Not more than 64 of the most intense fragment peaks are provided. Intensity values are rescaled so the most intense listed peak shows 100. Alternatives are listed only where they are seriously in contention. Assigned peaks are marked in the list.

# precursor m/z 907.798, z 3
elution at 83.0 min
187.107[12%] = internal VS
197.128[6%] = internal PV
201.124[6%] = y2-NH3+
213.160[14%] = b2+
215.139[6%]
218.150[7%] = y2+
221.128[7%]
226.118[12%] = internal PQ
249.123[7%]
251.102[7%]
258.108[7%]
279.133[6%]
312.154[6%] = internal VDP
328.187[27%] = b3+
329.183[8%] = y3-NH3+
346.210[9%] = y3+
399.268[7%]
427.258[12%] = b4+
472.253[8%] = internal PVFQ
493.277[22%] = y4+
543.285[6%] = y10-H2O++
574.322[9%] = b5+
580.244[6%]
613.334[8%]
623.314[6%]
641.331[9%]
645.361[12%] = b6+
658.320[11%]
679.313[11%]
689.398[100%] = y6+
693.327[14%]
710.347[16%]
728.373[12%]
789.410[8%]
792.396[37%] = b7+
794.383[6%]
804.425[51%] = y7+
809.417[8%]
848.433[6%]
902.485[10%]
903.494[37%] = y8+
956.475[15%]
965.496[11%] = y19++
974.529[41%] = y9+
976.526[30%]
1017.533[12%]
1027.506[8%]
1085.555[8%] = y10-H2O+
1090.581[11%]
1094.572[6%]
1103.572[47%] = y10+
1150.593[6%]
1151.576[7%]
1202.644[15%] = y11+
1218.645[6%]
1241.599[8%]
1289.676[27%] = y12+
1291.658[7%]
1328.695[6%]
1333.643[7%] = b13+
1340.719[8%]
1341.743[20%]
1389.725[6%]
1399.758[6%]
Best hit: VIDVFAM[+15.9949]PQTGTGVSVEAVDPVFQAK
Chance of being right: 0.99
Mods: oxidation on M7
Molecular formula: C122H193N29O39S
Explained intensity: 62%
Bond coverage: 17 of 25
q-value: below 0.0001

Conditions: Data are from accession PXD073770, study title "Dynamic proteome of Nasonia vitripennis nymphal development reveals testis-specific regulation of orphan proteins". Sample organism: Nasonia vitripennis. Proteins were subjected to digestion with trypsin. The instrument in this experiment was Q Exactive HF.